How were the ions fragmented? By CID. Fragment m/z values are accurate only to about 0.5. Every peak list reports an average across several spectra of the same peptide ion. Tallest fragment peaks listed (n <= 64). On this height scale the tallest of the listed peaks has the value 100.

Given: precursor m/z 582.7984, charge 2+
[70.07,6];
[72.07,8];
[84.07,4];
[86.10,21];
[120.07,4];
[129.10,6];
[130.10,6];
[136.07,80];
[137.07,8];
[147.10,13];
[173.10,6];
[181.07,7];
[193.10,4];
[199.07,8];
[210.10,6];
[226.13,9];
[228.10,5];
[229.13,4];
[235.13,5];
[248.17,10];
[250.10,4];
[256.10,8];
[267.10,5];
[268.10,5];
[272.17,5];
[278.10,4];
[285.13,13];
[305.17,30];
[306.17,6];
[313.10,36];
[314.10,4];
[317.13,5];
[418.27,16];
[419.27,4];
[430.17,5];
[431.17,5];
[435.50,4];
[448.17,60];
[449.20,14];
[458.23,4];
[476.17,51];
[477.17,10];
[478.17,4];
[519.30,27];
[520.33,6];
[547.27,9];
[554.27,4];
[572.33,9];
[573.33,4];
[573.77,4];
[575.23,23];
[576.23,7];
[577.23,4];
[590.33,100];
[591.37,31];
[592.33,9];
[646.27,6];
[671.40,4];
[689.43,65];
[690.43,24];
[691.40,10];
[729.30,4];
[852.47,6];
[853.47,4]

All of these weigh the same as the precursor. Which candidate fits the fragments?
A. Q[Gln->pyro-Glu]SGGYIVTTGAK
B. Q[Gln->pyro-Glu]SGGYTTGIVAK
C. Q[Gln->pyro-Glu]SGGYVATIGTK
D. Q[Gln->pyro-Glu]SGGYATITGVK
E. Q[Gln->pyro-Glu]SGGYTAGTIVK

C. b and y ion matches: 9 for A, 10 for B, 14 for C, 8 for D and 8 for E.

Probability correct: 99%
Matched peaks: 72.07 is V immonium, 84.07 is a1, 86.10 is L/I immonium, 129.10 is y1-H2O, 130.10 is y1-NH3, 136.07 is Y immonium, 147.10 is y1, 181.07 is b2-H2O, 199.07 is b2, 228.10 is a3, 248.17 is y2, 256.10 is b3, 285.13 is a4, 305.17 is y3, 313.10 is b4, 418.27 is y4, 419.27 is y4 13C, 448.17 is a5, 458.23 is b5-H2O, 476.17 is b5, 477.17 is b5 13C, 519.30 is y5, 520.33 is y5 13C, 547.27 is a6, 572.33 is y6-H2O, 573.77 is precursor-H2O++, 575.23 is b6, 576.23 is b6 13C, 590.33 is y6, 591.37 is y6 13C, 646.27 is b7, 671.40 is y7-H2O, 689.43 is y7, 690.43 is y7 13C, 729.30 is b8-H2O, 852.47 is y8, 853.47 is y8 13C